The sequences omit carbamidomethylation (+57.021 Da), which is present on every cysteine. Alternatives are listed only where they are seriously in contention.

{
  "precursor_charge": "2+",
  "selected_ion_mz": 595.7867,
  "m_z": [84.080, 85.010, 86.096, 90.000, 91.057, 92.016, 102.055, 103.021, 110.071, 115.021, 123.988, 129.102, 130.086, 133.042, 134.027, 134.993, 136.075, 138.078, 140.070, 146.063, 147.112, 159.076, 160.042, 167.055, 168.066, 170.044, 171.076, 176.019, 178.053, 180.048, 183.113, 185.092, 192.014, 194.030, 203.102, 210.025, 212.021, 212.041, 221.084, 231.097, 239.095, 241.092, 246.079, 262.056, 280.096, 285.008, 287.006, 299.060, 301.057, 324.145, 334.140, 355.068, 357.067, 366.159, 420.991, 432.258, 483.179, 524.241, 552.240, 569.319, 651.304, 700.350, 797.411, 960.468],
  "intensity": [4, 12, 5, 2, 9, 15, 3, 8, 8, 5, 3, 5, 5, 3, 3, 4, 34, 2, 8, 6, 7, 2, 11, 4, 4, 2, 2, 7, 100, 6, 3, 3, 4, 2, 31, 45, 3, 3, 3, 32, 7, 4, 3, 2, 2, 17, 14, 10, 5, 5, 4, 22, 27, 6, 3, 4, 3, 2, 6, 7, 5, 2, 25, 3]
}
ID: TEYPMHWVK
Certainty: firm, 99%
Modified residues: none; Theoretical neutral mass: 1189.5590 Da; Precursor error: -0.1 ppm; Matched intensity: 31%; Specificity: one end was not made by the enzyme; Order not shown by the fragments: T1-E2, W7-V8
Peaks accounted for:
* 147.112 = y1
* 432.258 = y3
* 569.319 = y4
* 700.350 = y5
* 797.411 = y6
* 960.468 = y7
* 231.097 = b2
* 129.102 = y1-H2O
* 130.086 = y1-NH3
* 203.102 = a2
* 366.159 = a3
* 552.240 = internal-PMHW
* 651.304 = internal-PMHWV
* 84.080 = imm K-NH3
* 102.055 = imm E
* 110.071 = imm H
* 136.075 = imm Y

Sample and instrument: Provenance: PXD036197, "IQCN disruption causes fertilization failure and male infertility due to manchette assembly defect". The sample comes from Mus musculus. Experimental condition: strain: C57BL/6J; material: testis; time: 8 weeks of age; extract: calmodulin immunoprecipitation eluate. Cleaved with trypsin. Spectrometer: Q Exactive HF. Multiply charged fragments may be listed at their singly charged m/z, since the data were charge-deconvoluted.